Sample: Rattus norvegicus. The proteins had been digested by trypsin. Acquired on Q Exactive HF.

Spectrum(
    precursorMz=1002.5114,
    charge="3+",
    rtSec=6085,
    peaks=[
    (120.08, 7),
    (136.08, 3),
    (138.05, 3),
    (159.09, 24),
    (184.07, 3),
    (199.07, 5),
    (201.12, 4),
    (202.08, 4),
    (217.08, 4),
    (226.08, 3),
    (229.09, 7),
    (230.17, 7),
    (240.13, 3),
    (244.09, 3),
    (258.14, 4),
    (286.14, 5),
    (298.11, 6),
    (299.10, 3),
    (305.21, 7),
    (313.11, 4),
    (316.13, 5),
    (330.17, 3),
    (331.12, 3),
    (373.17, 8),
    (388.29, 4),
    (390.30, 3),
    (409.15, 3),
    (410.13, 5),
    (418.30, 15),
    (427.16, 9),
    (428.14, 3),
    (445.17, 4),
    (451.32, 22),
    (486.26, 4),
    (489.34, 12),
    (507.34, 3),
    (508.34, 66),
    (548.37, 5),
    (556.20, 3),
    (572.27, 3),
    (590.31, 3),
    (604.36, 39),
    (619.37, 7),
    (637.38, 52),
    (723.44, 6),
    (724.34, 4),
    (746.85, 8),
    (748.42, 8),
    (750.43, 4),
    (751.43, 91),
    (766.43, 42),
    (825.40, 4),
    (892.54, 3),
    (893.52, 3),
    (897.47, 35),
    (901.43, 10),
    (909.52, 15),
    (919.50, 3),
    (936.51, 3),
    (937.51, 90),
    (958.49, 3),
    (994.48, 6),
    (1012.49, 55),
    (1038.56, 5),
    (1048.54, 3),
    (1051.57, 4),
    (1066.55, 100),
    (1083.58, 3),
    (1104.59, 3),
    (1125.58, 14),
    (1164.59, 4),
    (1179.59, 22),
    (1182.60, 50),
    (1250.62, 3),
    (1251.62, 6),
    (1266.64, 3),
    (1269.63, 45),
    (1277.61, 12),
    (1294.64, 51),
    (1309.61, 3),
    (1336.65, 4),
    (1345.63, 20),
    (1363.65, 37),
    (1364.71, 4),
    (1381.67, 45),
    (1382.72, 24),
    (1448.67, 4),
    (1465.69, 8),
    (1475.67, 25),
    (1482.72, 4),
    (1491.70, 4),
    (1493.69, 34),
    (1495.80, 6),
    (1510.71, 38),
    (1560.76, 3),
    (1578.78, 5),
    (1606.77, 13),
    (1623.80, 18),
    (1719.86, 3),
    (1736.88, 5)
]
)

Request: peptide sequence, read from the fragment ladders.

The precursor sits at m/z 1002.5114 with charge 3+, so the neutral mass is 3004.512 Da.

The y ladder begins at 19.018 (water plus a proton) and is read from the C-terminus:
y1 451.32: +432.30 = K(+304.21)
y2 508.34: +57.02 = G
y3 637.38: +129.04 = E
y4 766.43: +129.05 = E
y5 897.47: +131.04 = M
y6 1012.49: +115.02 = D
y7 1125.58: +113.09 = L/I
y8 1182.60: +57.02 = G
y9 1269.63: +87.03 = S
y10 1382.72: +113.09 = L/I
y11 1495.80: +113.08 = L/I
From the last y ion to the whole peptide (MH+): 1509.72 = a gap (residues unknown)

b ladder, starting at 1.007 for a proton, read from the N-terminus:
b1 418.30: +417.29 = L/I with the terminal +304.21
b2 489.34: +71.04 = A
b3 604.36: +115.02 = D
b4 751.43: +147.07 = F
b5 937.51: +186.08 = W
b6 1066.55: +129.04 = E
b8 1294.64: +228.09 = a gap that may be M + P, or N + N (this step gives no order)
b9 1381.67: +87.03 = S
b10 1510.71: +129.04 = E
b11 1623.80: +113.09 = L/I
b12 1736.88: +113.08 = L/I

The steps fix [TMTpro]-LADFWE<gap 228.09>SELLSGLDMEEGK[TMTpro], where a mass stands for residues that they leave open. Mass does not tell L from I, so L stands for either.

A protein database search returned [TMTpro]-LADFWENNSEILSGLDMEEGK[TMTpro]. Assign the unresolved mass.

The gap of 228.09 is NN, calculated 228.086.
Total: 3004.498 Da calculated, 3004.512 Da from the precursor.

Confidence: 0.99
Labelled peaks: 120.08 (immonium F); 159.09 (immonium W); 184.07 (int. NS-H2O); 199.07 (int. SE-H2O); 201.12 (int. LS); 202.08 (int. NS); 217.08 (int. SE); 226.08 (int. EN-H2O); 229.09 (int. NN); 240.13 (int. LSG-H2O); 244.09 (int. EN); 258.14 (int. LSG); 286.14 (int. GLD); 305.21 (whole tag); 313.11 (int. NSE-H2O); 316.13 (int. WE); 330.17 (int. SEI); 331.12 (int. NSE); 373.17 (int. SGLD); 390.30 (a1); 418.30 (b1); 445.17 (int. ENNS); 451.32 (y1); 489.34 (b2); 508.34 (y2); 604.36 (b3); 619.37 (y3-H2O); 637.38 (y3); 723.44 (a4); 748.42 (y4-H2O); 751.43 (b4); 766.43 (y4); 897.47 (y5); 909.52 (a5); 919.50 (b5-H2O); 937.51 (b5); 994.48 (y6-H2O); 1012.49 (y6); 1038.56 (a6); 1048.54 (b6-H2O); 1066.55 (b6); 1125.58 (y7); 1164.59 (y8-H2O); 1182.60 (y8); 1251.62 (y9-H2O); 1266.64 (a8); 1269.63 (y9); 1277.61 (b8-NH3); 1294.64 (b8); 1363.65 (b9-H2O); 1364.71 (y10-H2O); 1381.67 (b9); 1382.72 (y10); 1482.72 (a10); 1493.69 (b10-NH3); 1495.80 (y11); 1510.71 (b10); 1606.77 (b11-NH3); 1623.80 (b11); 1719.86 (b12-NH3); 1736.88 (b12)